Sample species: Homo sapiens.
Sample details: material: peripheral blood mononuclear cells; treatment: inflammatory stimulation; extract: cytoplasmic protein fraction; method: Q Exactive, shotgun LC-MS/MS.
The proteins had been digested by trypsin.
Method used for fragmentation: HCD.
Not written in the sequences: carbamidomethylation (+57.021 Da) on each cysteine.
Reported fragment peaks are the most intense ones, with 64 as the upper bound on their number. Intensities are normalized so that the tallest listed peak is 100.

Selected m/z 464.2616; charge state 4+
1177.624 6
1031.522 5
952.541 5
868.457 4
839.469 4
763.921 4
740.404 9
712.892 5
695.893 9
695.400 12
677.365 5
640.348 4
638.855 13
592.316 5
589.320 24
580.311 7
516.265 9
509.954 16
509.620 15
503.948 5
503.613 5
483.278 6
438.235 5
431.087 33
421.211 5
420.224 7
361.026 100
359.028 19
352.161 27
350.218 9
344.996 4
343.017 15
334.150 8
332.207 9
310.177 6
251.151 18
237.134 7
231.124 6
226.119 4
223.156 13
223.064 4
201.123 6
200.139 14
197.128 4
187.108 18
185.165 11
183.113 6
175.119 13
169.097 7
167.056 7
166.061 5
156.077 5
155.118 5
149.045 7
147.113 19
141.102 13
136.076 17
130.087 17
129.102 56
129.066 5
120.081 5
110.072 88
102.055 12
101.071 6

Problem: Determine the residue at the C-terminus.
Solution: Lysine, written K.

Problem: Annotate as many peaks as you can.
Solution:
147.113 → y1+
310.177 → y2+
438.235 → y3+
483.278 → y7++
1177.624 → y9+
589.320 → y9++
638.855 → y10++
695.400 → y11++
763.921 → y12++
509.620 → y12+++
129.102 → y1-H2O+
130.087 → y1-NH3+
420.224 → y3-H2O+
421.211 → y3-NH3+
580.311 → y9-H2O++
201.123 → a2+
350.218 → VHL internal
352.161 → DVH internal
740.404 → PDRKKD internal
101.071 → Q immonium
110.072 → H immonium
136.076 → Y immonium
509.954 → y12+++ M+1

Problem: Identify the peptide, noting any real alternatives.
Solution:
1. IDVHLVPDRKKDQYK: confident, 99%

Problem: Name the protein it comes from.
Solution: Complement factor H (CFH, P08603), residues 574 to 588.